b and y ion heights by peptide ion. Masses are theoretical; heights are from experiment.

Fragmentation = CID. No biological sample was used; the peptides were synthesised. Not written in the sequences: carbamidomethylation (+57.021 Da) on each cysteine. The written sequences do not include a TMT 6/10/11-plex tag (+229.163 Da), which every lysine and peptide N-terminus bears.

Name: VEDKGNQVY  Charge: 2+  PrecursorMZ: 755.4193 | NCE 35
mz:329.239 int:4 = b(1);
mz:458.281 int:8 = b(2);
mz:465.787 int:5 = b(4)^2;
mz:494.297 int:2 = b(5)^2;
mz:551.319 int:9 = b(6)^2;
mz:573.308 int:41 = b(3);
mz:615.348 int:58 = b(7)^2;
mz:664.882 int:100 = b(8)^2;
mz:930.566 int:1 = b(4);
mz:937.530 int:37 = y(6);
mz:987.588 int:1 = b(5);
mz:1052.557 int:7 = y(7);
mz:1101.630 int:2 = b(6);
mz:1181.600 int:5 = y(8)

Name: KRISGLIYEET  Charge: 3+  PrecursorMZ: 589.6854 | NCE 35
mz:249.108 int:2 = y(2);
mz:541.214 int:23 = y(4);
mz:557.379 int:10 = b(6)^2;
mz:613.921 int:63 = b(7)^2;
mz:695.453 int:62 = b(8)^2;
mz:759.974 int:79 = b(9)^2;
mz:824.404 int:100 = y(7)

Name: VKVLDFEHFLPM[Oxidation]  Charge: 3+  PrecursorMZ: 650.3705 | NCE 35
mz:263.106 int:15 = y(2);
mz:376.190 int:2 = y(3);
mz:507.342 int:5 = b(5)^2;
mz:580.876 int:1 = b(6)^2;
mz:713.927 int:20 = b(8)^2;
mz:787.461 int:47 = b(9)^2;
mz:844.003 int:100 = b(10)^2;
mz:1013.676 int:2 = b(5)

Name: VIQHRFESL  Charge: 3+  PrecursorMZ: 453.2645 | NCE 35
mz:132.102 int:3 = y(1);
mz:219.134 int:11 = y(2);
mz:329.239 int:8 = b(1);
mz:348.177 int:2 = y(3);
mz:354.224 int:6 = b(4)^2;
mz:394.706 int:13 = y(6)^2;
mz:432.274 int:34 = b(5)^2;
mz:442.323 int:26 = b(2);
mz:495.245 int:10 = y(4);
mz:505.809 int:10 = b(6)^2;
mz:515.277 int:4 = y(8)^2;
mz:570.381 int:100 = b(3);
mz:613.846 int:94 = b(8)^2;
mz:651.346 int:11 = y(5);
mz:788.405 int:8 = y(6)

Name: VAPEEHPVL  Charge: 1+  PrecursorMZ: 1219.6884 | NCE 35
mz:400.276 int:8 = b(2);
mz:465.282 int:2 = y(4);
mz:594.325 int:2 = y(5);
mz:626.371 int:13 = b(4);
mz:755.414 int:41 = b(5);
mz:820.420 int:23 = y(7);
mz:891.457 int:17 = y(8);
mz:892.473 int:100 = b(6);
mz:989.525 int:5 = b(7);
mz:1088.594 int:26 = b(8)

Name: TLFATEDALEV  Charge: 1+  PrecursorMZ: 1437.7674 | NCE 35
mz:444.302 int:3 = b(2);
mz:591.370 int:9 = b(3);
mz:662.407 int:12 = b(4);
mz:763.455 int:9 = b(5);
mz:892.498 int:17 = b(6);
mz:1007.525 int:75 = b(7);
mz:1078.562 int:67 = b(8);
mz:1191.646 int:85 = b(9);
mz:1320.688 int:100 = b(10)

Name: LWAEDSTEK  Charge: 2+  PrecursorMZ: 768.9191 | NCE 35
mz:343.254 int:50 = b(1);
mz:376.276 int:31 = y(1);
mz:505.318 int:8 = y(2);
mz:529.334 int:27 = b(2);
mz:600.371 int:23 = b(3);
mz:606.366 int:8 = y(3);
mz:693.398 int:100 = y(4);
mz:729.413 int:27 = b(4);
mz:808.425 int:27 = y(5);
mz:844.440 int:81 = b(5);
mz:931.472 int:8 = b(6);
mz:937.468 int:23 = y(6);
mz:1008.505 int:42 = y(7);
mz:1032.520 int:4 = b(7);
mz:1161.562 int:19 = b(8);
mz:1194.584 int:50 = y(8)

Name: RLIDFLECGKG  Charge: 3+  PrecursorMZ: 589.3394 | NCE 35
mz:193.639 int:2 = b(1)^2;
mz:250.181 int:2 = b(2)^2;
mz:306.723 int:3 = b(3)^2;
mz:325.678 int:3 = y(4)^2;
mz:364.237 int:100 = b(4)^2;
mz:386.271 int:2 = b(1);
mz:433.297 int:6 = y(2);
mz:437.771 int:13 = b(5)^2;
mz:490.319 int:27 = y(3);
mz:494.313 int:22 = b(6)^2;
mz:499.355 int:2 = b(2);
mz:558.834 int:56 = b(7)^2;
mz:612.439 int:3 = b(3);
mz:638.850 int:11 = b(8)^2;
mz:650.349 int:37 = y(4);
mz:667.360 int:3 = b(9)^2;
mz:727.466 int:5 = b(4);
mz:779.392 int:20 = y(5);
mz:874.535 int:5 = b(5);
mz:892.476 int:4 = y(6);
mz:987.619 int:4 = b(6);
mz:1039.544 int:30 = y(7);
mz:1116.661 int:5 = b(7)

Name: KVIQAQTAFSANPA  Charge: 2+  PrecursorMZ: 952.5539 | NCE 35
mz:587.428 int:1 = b(1);
mz:614.395 int:6 = b(7)^2;
mz:649.913 int:9 = b(8)^2;
mz:686.497 int:1 = b(2);
mz:723.448 int:13 = b(9)^2;
mz:766.964 int:11 = b(10)^2;
mz:799.581 int:2 = b(3);
mz:802.482 int:6 = b(11)^2;
mz:859.504 int:100 = b(12)^2;
mz:908.030 int:2 = b(13)^2;
mz:927.639 int:2 = b(4);
mz:998.676 int:2 = b(5);
mz:1126.735 int:4 = b(6);
mz:1227.782 int:3 = b(7);
mz:1298.820 int:5 = b(8);
mz:1445.888 int:3 = b(9);
mz:1603.957 int:2 = b(11);
mz:1718.000 int:2 = b(12)

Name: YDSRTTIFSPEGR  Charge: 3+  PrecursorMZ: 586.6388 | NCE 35
mz:232.140 int:8 = y(2);
mz:376.200 int:6 = b(4)^2;
mz:458.236 int:2 = y(4);
mz:477.248 int:2 = b(6)^2;
mz:508.260 int:50 = b(2);
mz:533.790 int:3 = b(7)^2;
mz:545.268 int:3 = y(5);
mz:595.292 int:2 = b(3);
mz:607.324 int:1 = b(8)^2;
mz:625.828 int:100 = y(11)^2;
mz:650.840 int:5 = b(9)^2;
mz:692.336 int:5 = y(6);
mz:699.367 int:2 = b(10)^2;
mz:763.888 int:32 = b(11)^2;
mz:792.399 int:7 = b(12)^2;
mz:805.420 int:1 = y(7);
mz:906.468 int:2 = y(8);
mz:1007.516 int:1 = y(9)

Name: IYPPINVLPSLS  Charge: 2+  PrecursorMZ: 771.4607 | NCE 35
mz:403.219 int:52 = y(4);
mz:506.318 int:6 = b(2);
mz:516.303 int:14 = y(5);
mz:729.414 int:2 = y(7);
mz:813.507 int:5 = b(5);
mz:927.550 int:2 = b(6);
mz:1026.619 int:20 = b(7);
mz:1036.604 int:5 = y(10);
mz:1139.703 int:100 = b(8)

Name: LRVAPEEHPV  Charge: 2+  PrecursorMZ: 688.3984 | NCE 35
mz:215.139 int:7 = y(2);
mz:343.254 int:1 = b(1);
mz:352.198 int:2 = y(3);
mz:448.282 int:4 = b(6)^2;
mz:481.241 int:4 = y(4);
mz:499.355 int:2 = b(2);
mz:512.803 int:21 = b(7)^2;
mz:517.275 int:2 = y(9)^2;
mz:581.333 int:100 = b(8)^2;
mz:598.424 int:2 = b(3);
mz:610.283 int:4 = y(5);
mz:629.859 int:19 = b(9)^2;
mz:669.461 int:6 = b(4);
mz:707.336 int:3 = y(6);
mz:895.556 int:14 = b(6);
mz:1024.599 int:19 = b(7);
mz:1161.658 int:28 = b(8)